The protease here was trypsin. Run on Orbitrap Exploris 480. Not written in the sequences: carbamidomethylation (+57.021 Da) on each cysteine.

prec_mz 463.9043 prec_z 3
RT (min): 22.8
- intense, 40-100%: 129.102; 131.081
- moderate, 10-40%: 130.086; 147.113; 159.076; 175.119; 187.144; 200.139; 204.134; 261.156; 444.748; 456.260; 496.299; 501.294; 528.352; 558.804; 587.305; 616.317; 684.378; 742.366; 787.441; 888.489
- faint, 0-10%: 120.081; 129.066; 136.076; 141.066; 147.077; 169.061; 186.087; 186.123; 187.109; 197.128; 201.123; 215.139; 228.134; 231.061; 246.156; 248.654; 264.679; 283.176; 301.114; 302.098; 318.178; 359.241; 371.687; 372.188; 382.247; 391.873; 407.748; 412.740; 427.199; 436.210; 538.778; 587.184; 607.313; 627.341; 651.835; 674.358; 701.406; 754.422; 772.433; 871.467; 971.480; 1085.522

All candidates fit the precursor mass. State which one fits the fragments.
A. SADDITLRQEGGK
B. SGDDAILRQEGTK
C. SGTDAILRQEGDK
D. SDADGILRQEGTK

Chosen: A (SADDITLRQEGGK).

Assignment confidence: 0.99
Interpreted peaks:
| m/z | ion |
|---|---|
| 147.113 | y1 |
| 204.134 | y2 |
| 261.156 | y3 |
| 131.081 | y3 2+ |
| 674.358 | y6 |
| 787.441 | y7 |
| 888.489 | y8 |
| 444.748 | y8 2+ |
| 501.294 | y9 2+ |
| 558.804 | y10 2+ |
| 616.317 | y11 2+ |
| 651.835 | y12 2+ |
| 159.076 | b2 |
| 129.102 | y1-H2O |
| 130.086 | y1-NH3 |
| 186.123 | y2-H2O |
| 187.109 | y2-NH3 |
| 372.188 | y4-H2O |
| 871.467 | y8-NH3 |
| 607.313 | y11-H2O 2+ |
| 141.066 | b2-H2O |
| 187.144 | int IT-CO |
| 197.128 | int IT-H2O |
| 215.139 | int IT |
| 231.061 | int DD |
| 302.098 | int ADD |